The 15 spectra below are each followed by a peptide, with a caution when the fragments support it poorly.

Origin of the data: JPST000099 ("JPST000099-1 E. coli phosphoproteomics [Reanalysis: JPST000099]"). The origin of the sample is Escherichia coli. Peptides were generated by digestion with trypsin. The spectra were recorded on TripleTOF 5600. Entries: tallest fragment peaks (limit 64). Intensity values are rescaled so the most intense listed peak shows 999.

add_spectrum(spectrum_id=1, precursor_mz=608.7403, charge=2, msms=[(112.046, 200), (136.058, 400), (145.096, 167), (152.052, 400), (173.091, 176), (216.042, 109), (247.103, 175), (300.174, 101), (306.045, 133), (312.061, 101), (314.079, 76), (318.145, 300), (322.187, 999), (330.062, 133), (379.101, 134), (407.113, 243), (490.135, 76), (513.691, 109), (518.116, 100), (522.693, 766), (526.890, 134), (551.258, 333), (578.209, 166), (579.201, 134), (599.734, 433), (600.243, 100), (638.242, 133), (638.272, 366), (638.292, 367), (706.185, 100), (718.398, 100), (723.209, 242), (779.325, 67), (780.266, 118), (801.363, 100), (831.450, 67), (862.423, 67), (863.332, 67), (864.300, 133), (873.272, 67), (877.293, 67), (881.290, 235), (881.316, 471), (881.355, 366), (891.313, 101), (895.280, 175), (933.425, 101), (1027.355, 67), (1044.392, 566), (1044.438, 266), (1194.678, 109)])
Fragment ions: y2 +FR = 322.187; y4 +ND = 551.258; y5 +S = 638.292; y6 +Y(+79.97) = 881.316; y7 +Y = 1044.392; y7^2 = 522.693; b2 +AT = 173.091; b6 = 780.266; b7 +D = 895.280; y6-17 = 864.300; y7-17 = 1027.355; y7-18^2 = 513.691; b3-18 = 318.145; b7-18 = 877.293; a2 = 145.096; parent-18^2 = 599.734; Y(ph) immonium = 216.042
Suggested sequence: ATYY(+79.97)SNDFR
Certainty: 0.99

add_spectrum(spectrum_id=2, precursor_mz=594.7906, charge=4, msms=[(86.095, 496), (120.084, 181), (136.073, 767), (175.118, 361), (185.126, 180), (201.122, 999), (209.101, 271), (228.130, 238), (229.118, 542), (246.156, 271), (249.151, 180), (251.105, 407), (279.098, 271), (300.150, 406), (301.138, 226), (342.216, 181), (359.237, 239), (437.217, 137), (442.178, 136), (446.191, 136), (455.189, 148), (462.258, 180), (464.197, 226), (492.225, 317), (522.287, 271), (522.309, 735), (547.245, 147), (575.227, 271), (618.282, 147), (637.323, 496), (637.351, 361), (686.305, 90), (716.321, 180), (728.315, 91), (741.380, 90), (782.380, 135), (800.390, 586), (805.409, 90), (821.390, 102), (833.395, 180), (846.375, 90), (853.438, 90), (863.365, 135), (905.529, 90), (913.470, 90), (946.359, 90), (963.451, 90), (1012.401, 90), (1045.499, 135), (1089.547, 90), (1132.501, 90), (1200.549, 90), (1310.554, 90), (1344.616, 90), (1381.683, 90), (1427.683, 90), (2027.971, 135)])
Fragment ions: y1 +R = 175.118; y2 +A = 246.156; y3 +I = 359.237; y4 +Y = 522.309; y5 +D = 637.323; y6 +Y = 800.390; y7 +I = 913.470; b2 +DI = 229.118; b3 +A = 300.150; y3-17 = 342.216; y6-18 = 782.380; b12-18 = 1344.616; a2 = 201.122; int(IA) = 185.126; int(HA) = 209.101; int(YD) = 279.098; int(QYY) = 455.189; L/I immonium = 86.095; Y immonium = 136.073
Suggested sequence: DIAVQYYHAAETTIYDYIAR
Certainty: 0.90

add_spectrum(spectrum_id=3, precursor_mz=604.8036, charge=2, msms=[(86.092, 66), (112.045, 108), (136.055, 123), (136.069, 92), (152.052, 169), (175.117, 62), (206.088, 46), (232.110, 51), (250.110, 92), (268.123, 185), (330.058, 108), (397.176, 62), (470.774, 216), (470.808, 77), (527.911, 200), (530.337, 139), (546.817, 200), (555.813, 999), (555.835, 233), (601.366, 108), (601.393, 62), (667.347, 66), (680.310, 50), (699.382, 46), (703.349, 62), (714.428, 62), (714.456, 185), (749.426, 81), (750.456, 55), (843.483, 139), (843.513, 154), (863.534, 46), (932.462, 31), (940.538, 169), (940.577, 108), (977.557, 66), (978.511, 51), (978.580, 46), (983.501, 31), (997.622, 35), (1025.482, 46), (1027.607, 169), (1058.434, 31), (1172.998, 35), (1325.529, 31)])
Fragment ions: y1 +R = 175.117; y4 +ELL = 530.337; y5 +A = 601.366; y6 +L = 714.456; y7 +E = 843.483; y8 +P = 940.538; y8^2 = 470.774; b3-98 = 268.123; b4-98 = 397.176; parent-98^2 = 555.813
Suggested sequence: TS(+79.97)PELAELLR
Certainty: 0.80
Runners-up: T(+79.97)SPELAELLR (0.15)
The peaks do not settle the modification site.

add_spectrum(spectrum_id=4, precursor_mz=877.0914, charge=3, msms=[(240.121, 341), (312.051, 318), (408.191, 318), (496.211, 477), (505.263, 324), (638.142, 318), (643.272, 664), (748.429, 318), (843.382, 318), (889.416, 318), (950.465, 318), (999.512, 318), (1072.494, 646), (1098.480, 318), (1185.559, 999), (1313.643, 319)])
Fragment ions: y4 = 496.211; y5 +F = 643.272; y7 +SI = 843.382; y9 +TQ = 1072.494; y10 +L = 1185.559; y11 +Q = 1313.643; b12-18 = 1098.480
Suggested sequence: DANGINSNATSASLQLTQSIFDM(+15.99)SK
Certainty: 0.90

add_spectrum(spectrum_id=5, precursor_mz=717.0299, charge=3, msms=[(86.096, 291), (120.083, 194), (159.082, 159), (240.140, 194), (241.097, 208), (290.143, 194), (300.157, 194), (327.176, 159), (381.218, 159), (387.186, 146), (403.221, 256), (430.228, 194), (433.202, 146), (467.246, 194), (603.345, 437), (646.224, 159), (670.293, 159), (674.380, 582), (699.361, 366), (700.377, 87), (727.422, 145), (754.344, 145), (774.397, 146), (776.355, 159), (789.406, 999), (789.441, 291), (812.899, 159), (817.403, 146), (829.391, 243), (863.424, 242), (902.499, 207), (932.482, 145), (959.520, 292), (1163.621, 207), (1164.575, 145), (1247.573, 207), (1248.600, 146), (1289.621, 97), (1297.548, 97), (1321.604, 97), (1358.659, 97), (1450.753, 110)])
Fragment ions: y2 +DR = 290.143; y5 +SIL = 603.345; y6 +A = 674.380; y7 +D = 789.406; y8 +I = 902.499; y9 +G = 959.520; y11 +GF = 1163.621; b4 = 387.186; b7 +ALQ = 699.361; b13 = 1247.573; L/I immonium = 86.096; F immonium = 120.083
Suggested sequence: LSGEALQGTEGFGIDASILDR
Certainty: 0.90

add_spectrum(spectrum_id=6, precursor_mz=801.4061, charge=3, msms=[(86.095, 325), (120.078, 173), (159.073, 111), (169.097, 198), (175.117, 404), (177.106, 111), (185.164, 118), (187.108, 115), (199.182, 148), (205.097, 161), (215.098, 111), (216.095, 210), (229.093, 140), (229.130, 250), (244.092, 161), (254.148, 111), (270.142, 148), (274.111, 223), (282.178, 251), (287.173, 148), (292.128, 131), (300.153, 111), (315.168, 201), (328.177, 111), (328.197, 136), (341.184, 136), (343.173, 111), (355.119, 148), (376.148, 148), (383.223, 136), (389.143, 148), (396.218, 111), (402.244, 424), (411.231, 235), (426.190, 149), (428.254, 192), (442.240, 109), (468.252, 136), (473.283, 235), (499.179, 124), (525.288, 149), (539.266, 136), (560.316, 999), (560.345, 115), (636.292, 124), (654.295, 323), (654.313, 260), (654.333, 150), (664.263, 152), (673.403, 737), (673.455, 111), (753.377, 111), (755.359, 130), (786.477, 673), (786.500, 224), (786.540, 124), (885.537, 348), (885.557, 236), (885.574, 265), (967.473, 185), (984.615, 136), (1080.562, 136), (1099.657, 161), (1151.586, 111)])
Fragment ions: y1 +R = 175.117; y4 +GVA = 402.244; y5 +A = 473.283; y6 +S = 560.316; y7 +I = 673.403; y8 +L = 786.477; y9 +V = 885.557; y10 +V = 984.615; y11 +D = 1099.657; b2 +GF = 205.097; b3 +S = 292.128; b7 = 664.263; y2-17 = 229.130; y3-17 = 328.197; a2 = 177.106; int(PA) = 169.097; int(GAD) = 244.092; int(LEG) = 300.153; int(SAGV) = 315.168; int(ATPA) = 341.184; L/I immonium = 86.095; F immonium = 120.078
Suggested sequence: GFSGEDATPALEGADVVLISAGVAR
Certainty: 0.99

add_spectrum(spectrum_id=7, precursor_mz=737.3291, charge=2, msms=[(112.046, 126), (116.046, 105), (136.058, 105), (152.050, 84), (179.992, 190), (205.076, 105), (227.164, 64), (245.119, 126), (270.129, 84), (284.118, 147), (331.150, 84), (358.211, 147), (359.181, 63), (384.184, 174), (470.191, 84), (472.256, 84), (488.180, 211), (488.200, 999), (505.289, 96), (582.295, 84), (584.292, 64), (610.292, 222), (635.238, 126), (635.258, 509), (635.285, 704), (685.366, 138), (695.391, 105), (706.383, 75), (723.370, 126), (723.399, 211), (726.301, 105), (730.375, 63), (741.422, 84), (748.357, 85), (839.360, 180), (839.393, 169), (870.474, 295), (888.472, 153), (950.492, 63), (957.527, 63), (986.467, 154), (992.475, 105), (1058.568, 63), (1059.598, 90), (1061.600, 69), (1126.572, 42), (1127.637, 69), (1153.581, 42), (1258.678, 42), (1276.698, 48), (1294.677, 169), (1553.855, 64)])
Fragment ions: y5 = 488.200; y6 +F = 635.258; y7 +L = 748.357; y9 +PF = 992.475; b7 = 839.360; y5-18 = 470.191; b4-98 = 384.184; b8-98 = 888.472; int(PFL) = 358.211; int(INPF) = 472.256
Suggested sequence: SS(+79.97)INPFLFPGEGE
Certainty: 0.50
Runners-up: S(+79.97)SINPFLFPGEGE (0.40)
The peaks do not settle the modification site.

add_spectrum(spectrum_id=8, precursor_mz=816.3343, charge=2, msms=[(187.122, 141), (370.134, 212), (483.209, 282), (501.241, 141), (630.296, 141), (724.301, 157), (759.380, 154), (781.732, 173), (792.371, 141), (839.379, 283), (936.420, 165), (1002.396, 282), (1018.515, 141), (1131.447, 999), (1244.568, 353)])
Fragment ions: y6 = 724.301; y8 +YD = 1002.396; y9 +E = 1131.447; b4-18 = 370.134
Suggested sequence: DGNTIEYDGMTMER
Certainty: 0.60

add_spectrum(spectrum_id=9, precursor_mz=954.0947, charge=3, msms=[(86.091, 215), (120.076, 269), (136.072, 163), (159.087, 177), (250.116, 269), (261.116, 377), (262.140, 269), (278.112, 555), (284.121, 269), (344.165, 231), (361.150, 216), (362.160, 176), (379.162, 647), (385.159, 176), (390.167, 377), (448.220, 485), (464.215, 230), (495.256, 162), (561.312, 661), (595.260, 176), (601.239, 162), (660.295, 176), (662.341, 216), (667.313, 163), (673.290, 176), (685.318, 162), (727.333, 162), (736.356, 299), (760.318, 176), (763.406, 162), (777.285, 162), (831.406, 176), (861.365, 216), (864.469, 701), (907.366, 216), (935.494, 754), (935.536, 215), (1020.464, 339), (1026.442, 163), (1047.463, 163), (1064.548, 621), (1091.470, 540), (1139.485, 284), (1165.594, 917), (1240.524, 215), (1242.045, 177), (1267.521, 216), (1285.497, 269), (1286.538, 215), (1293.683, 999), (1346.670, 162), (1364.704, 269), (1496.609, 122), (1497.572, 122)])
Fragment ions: y2 +DK = 262.140; y3 +W = 448.220; y4 +L = 561.312; y5 +T = 662.341; y6 +T = 763.406; y8 +AT = 935.494; b2 +NY = 278.112; b3 +T = 379.162; y13-98 = 1346.670; b3-18 = 361.150; b11-18 = 1285.497; a2 = 250.116; int(PYE) = 390.167
Suggested sequence: NYTPYEGDESFLAGAT(+79.97)EATTTLWDK
Certainty: 0.40
Runners-up: NYTPYEGDES(+79.97)FLAGATEATTTLWDK (0.30); NYTPY(+79.97)EGDESFLAGATEATTTLWDK (0.10)
The peaks do not settle the modification site.

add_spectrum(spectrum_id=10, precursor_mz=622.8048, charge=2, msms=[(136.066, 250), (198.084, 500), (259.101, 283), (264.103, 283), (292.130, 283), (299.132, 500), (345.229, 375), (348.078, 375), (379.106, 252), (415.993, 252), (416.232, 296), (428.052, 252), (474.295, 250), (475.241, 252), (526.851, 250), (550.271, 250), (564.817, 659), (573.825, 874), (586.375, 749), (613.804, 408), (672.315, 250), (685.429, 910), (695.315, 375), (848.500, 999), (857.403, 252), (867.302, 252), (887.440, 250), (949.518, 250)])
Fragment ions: y3 +VAR = 345.229; y5 +QI = 586.375; y6 +V = 685.429; y7 +Y = 848.500; y7-17^2 = 416.232; b3-98 = 198.084; b4-98 = 299.132; b4-18 = 379.106; parent-98^2 = 573.825; parent-18^2 = 613.804
Suggested sequence: S(+79.97)AGTYVQIVAR
Certainty: 0.98

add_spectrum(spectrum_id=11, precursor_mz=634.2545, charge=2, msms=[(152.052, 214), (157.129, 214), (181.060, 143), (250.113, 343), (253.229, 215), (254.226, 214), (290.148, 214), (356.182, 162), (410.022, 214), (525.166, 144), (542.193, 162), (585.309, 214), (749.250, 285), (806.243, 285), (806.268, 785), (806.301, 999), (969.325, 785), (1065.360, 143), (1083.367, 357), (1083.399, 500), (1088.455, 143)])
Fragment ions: y2 +DR = 290.148; y5 +Y(+79.97)TD = 749.250; y6 +G = 806.268; y7 +Y = 969.325; y8 +N = 1083.367; y8^2 = 542.193; y8-18 = 1065.360
Suggested sequence: AINYGY(+79.97)TDDR
Certainty: 0.99

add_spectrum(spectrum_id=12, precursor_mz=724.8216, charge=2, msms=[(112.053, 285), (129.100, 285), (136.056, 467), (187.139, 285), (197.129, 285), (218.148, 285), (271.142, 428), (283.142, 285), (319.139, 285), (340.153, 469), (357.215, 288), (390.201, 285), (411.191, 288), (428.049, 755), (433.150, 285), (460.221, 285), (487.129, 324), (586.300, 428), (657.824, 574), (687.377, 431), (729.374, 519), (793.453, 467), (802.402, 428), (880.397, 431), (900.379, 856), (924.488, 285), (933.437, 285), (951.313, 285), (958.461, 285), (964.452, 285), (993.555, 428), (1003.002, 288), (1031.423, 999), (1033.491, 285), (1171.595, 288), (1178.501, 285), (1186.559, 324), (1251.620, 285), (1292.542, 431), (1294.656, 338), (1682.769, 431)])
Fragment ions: y2 +AK = 218.148; y8 = 900.379; y9 +M = 1031.423; y10 +F = 1178.501; y11 +N = 1292.542; b3 +VGN = 271.142; y7-98 = 687.377; y8-98 = 802.402; y9-98 = 933.437; a2 = 129.100
Suggested sequence: VGNFMDDSAIT(+79.97)AK
Certainty: 0.55
Runners-up: VGNFMDDS(+79.97)AITAK (0.45)
The peaks do not settle the modification site.

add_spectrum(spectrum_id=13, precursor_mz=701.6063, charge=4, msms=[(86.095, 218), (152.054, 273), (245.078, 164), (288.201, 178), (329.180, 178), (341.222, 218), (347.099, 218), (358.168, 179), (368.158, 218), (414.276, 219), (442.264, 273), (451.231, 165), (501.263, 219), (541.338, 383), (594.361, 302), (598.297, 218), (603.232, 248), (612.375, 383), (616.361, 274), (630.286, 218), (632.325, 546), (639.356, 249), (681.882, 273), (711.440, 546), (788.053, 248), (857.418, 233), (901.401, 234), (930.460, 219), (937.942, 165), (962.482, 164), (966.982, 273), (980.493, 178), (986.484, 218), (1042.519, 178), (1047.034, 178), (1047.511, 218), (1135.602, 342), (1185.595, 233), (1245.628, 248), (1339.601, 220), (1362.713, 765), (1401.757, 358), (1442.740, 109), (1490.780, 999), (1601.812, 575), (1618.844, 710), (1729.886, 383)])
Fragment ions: y5 = 616.361; y10 = 1135.602; y11^2 +Q = 632.325; y12 +V = 1362.713; y13 +Q = 1490.780; y14 +Q = 1618.844; y17^2 +DAQ = 966.982; y21^3 = 788.053; b4 = 329.180; b5 +L = 442.264; b6 +V = 541.338; b7 +A = 612.375; b8 +V = 711.440; b10 +C(+57.02)D = 986.484; b12 +AQ = 1185.595; y8-17 = 962.482; y11-18 = 1245.628; y14-17 = 1601.812; y15-17 = 1729.886; b7-18 = 594.361; L/I immonium = 86.095
Suggested sequence: TGLGLVAVC(+57.02)DAQQQVQGVFTDGDLRR
Certainty: 0.90

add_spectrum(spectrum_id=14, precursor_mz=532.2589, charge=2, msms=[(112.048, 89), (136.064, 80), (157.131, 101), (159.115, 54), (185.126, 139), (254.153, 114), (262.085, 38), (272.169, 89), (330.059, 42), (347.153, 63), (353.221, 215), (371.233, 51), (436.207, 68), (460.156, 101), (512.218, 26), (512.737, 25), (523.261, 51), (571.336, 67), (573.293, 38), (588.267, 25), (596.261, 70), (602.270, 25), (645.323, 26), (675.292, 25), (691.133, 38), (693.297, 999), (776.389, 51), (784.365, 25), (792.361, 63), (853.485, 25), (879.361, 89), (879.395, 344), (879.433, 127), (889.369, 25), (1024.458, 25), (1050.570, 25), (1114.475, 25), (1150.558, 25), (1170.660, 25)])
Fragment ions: y4 = 436.207; y6 +PC(+57.02) = 693.297; y6^2 = 347.153; y7 +V = 792.361; y8 +S = 879.395; b2 +AL = 185.126; b4 +SV = 371.233; y6-18 = 675.292; b3-18 = 254.153; b4-18 = 353.221; a2 = 157.131; parent-18^2 = 523.261; int(PC(+57.02)SD) = 460.156
Suggested sequence: ALSVPC(+57.02)SDSK
Certainty: 0.90

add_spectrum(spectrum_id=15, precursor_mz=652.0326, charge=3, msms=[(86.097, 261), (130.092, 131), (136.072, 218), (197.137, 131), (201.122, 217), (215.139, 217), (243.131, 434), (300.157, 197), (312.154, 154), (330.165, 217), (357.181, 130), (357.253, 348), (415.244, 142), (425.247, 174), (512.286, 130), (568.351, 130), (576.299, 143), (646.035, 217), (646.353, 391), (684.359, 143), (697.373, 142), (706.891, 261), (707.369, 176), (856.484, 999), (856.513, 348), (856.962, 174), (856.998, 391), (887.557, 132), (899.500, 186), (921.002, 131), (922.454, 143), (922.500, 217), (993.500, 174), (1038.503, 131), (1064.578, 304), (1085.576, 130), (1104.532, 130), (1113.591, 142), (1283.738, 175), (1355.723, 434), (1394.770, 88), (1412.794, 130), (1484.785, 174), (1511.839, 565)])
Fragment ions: y3 +PLK = 357.253; y11 = 1283.738; y12 +E = 1412.794; y12^2 = 706.891; y13 +V = 1511.839; y15^2 +SL = 856.484; y16^2 +E = 921.002; b2 +LE = 243.131; b3 +S = 330.165; b12 = 1355.723; y12-18 = 1394.770; b3-18 = 312.154; b4-18 = 425.247; a2 = 215.139; parent-18^3 = 646.035; parent-17^3 = 646.353; int(SL) = 201.122; L/I immonium = 86.097
Suggested sequence: LESLVEDLVNRSIEPLK
Certainty: 0.99